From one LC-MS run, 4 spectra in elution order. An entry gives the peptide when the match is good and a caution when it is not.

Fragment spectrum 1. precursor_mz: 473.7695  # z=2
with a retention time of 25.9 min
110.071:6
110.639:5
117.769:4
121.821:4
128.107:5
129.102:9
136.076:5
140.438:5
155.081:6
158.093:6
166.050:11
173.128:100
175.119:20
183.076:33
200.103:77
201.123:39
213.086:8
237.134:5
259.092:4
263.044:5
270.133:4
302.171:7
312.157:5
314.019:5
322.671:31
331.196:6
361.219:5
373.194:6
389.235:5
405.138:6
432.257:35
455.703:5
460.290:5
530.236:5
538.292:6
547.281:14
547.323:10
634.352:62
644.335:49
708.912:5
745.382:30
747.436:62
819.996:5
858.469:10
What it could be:
1. AQISSTAIR	very high
Termini: one end was not made by the enzyme; Residues the ladder does not order: A1-Q2, T6-I8
Identified fragments:
y1-NH3: 158.093
y1: 175.119
b2-NH3: 183.076
b2: 200.103
y4: 460.290
y5: 547.323
y6: 634.352
y7: 747.436
y8-NH3: 858.469

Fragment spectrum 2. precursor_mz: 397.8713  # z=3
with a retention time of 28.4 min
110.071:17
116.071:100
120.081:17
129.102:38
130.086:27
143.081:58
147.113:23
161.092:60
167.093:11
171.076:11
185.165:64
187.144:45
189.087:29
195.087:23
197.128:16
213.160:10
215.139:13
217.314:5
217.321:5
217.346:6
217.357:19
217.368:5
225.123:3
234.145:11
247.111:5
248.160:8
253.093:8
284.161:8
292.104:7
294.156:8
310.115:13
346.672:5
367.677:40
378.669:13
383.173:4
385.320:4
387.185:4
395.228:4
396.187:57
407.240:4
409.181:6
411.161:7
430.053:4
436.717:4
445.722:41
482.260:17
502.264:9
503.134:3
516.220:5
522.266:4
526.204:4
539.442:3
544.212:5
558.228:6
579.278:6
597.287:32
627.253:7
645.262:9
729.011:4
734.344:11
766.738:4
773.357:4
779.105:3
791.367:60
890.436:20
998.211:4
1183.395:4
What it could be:
1. STLVGHDSFTK	moderate
Identified fragments:
immonium H: 110.071
y2-NH3²⁺: 116.071
immonium F: 120.081
y1-H2O: 129.102
y1-NH3: 130.086
y1: 147.113
a2: 161.092
int GH-CO: 167.093
b2-H2O: 171.076
int LV-CO: 185.165
int TL-CO: 187.144
b2: 189.087
int GH: 195.087
int TL-H2O: 197.128
int LV: 213.160
int TL: 215.139
y2: 248.160
int HD: 253.093
b3-H2O: 284.161
int VGH: 294.156
int GHD: 310.115
b7-H2O²⁺: 346.672
y6²⁺: 367.677
y7-H2O²⁺: 387.185
y3: 395.228
y7²⁺: 396.187
int LVGH: 407.240
int VGHD: 409.181
y8-H2O²⁺: 436.717
y8²⁺: 445.722
y4: 482.260
y9²⁺: 502.264
y5-H2O: 579.278
y5: 597.287
y6: 734.344
y7-H2O: 773.357
y7: 791.367
y8: 890.436

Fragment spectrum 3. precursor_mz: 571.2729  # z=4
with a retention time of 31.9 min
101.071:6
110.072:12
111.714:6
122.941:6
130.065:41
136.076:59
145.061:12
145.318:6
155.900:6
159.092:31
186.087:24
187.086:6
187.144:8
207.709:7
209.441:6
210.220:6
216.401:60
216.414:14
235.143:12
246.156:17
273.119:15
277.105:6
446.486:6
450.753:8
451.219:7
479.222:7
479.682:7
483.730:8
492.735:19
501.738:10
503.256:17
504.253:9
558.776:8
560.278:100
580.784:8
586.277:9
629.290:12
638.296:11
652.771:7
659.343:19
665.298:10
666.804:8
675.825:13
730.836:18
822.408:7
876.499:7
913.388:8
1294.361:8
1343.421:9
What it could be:
1. YRNAHSATTWSGQYVGGAEAR	high
Termini: one end was not made by the enzyme; Residues the ladder does not order: Y1-T8, W10-S11, G17-E19, A20-R21
Identified fragments:
immonium Q: 101.071
immonium H: 110.072
immonium Y: 136.076
int SG: 145.061
immonium W: 159.092
int NA: 186.087
y2: 246.156
int SGQ: 273.119
b8²⁺: 451.219
b9-H2O²⁺: 492.735
b9²⁺: 501.738
y5: 503.256
y10²⁺: 504.253
y6: 560.278
b10-NH3²⁺: 586.277
b11-H2O²⁺: 629.290
b11²⁺: 638.296
y7: 659.343
b12²⁺: 666.804
b13²⁺: 730.836
y8: 822.408

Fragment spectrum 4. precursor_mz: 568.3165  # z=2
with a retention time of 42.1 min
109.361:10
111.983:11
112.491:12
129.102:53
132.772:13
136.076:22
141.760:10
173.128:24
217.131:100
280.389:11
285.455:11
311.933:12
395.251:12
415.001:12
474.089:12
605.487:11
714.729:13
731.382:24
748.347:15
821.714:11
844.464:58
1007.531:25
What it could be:
1. KYIQELWR	high
Termini: one end was not made by the enzyme; Residues the ladder does not order: Q4-R8
Identified fragments:
immonium Y: 136.076
y5: 731.382
y6: 844.464
y7: 1007.531

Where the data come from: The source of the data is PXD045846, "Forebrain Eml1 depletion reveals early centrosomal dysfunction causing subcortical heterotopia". Sample organism: Mus musculus. enzyme=trypsin. Recorded with HCD fragmentation (instrument: Q Exactive).